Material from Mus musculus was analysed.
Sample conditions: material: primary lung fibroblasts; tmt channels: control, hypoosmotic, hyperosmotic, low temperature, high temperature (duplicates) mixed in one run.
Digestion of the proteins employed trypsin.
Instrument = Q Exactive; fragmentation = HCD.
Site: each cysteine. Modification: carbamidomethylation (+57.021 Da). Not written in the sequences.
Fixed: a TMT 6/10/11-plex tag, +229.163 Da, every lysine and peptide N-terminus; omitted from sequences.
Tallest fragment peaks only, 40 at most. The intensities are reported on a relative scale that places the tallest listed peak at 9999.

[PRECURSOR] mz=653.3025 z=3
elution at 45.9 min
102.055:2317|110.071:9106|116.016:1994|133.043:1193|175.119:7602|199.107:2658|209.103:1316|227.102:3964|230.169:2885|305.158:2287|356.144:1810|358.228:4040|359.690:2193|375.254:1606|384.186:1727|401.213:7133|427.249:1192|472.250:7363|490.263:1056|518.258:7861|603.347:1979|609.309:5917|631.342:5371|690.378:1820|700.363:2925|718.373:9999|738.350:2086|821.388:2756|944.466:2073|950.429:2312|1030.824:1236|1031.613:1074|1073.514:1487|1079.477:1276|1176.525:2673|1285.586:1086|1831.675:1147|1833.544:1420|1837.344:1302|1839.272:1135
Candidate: QCLSPEEM[Oxidation]EHAPER
Reliability: firm, 99%
Close rivals: none in contention
Mods: oxidation on M8 | Formula: C77[13C]4H129N22[15N]O29S2 | Calculated mass: 1956.8873 Da | Error: -0.8 ppm | Intensity explained: 88% | Backbone bonds with an ion: 11 of 13 | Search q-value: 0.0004 | Observed mass: 1956.886 Da
Peaks accounted for: imm. E at 102.055 | imm. H at 110.071 | imm. C(cam) at 133.043 | y1 at 175.119 | PE-CO internal at 199.107 | HA internal at 209.103 | PE internal at 227.102 | tag ion at 230.169 | y5++ at 305.158 | PEE internal at 356.144 | b1 at 358.228 | y3-NH3 at 384.186 | y3 at 401.213 | y4 at 472.250 | a2 at 490.263 | b2 at 518.258 | a3 at 603.347 | y5 at 609.309 | b3 at 631.342 | a4 at 690.378 | b4-H2O at 700.363 | b4 at 718.373 | y6 at 738.350 | y7-CH4SO at 821.388 | b6 at 944.466 | y8-CH4SO at 950.429 | b7 at 1073.514 | y9-CH4SO at 1079.477 | y10-CH4SO at 1176.525 | b9-CH4SO at 1285.586